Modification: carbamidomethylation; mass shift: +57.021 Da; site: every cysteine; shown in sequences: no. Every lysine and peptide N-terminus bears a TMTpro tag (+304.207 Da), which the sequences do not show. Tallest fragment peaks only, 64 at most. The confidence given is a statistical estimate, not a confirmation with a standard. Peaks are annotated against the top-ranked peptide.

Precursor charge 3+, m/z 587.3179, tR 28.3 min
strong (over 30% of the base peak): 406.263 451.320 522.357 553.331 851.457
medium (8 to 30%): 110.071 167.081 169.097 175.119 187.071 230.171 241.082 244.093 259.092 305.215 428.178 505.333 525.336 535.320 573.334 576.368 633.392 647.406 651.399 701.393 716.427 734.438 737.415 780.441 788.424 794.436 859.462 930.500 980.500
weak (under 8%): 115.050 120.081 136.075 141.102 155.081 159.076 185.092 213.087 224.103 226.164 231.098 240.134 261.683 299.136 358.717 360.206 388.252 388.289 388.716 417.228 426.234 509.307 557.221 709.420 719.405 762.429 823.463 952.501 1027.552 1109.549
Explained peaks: 115.050 -> internal GG, 120.081 -> imm(F), 159.076 -> internal GE-CO, 167.081 -> internal PS-H2O, 185.092 -> internal PS, 187.071 -> internal GE, 226.164 -> y1++, 231.098 -> internal EE-CO, 241.082 -> internal EE-H2O, 244.093 -> internal GGE, 259.092 -> internal EE, 261.683 -> y2++, 299.136 -> internal PSGG, 305.215 -> intact tag, 406.263 -> b1, 428.178 -> internal PSGGE, 451.320 -> y1, 505.333 -> y2-NH3, 522.357 -> y2, 525.336 -> a2, 535.320 -> b2-H2O, 553.331 -> b2, 557.221 -> internal PSGGEE, 633.392 -> y3-H2O, 651.399 -> y3, 709.420 -> a4, 719.405 -> b4-H2O, 737.415 -> b4, 762.429 -> y4-H2O, 780.441 -> y4, 794.436 -> b5, 823.463 -> a6, 851.457 -> b6, 952.501 -> a7, 980.500 -> b7, 1109.549 -> b8
Best match: TFPSGGEEEAK, probability 0.99
Modified residues: only the fixed ones
Mass error: +1.9 ppm
Explained intensity: 69%
Bonds covered: 9 of 10
From protein: 182 kDa tankyrase-1-binding protein (TNKS1BP1, Q9C0C2)
Precursor neutral mass: 1758.932 Da
Residues whose order the peaks leave open: P3-S4

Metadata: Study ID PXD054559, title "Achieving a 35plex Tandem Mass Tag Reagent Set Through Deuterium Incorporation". Origin (species): Homo sapiens. The enzyme used for digestion was trypsin. Fragmentation: HCD.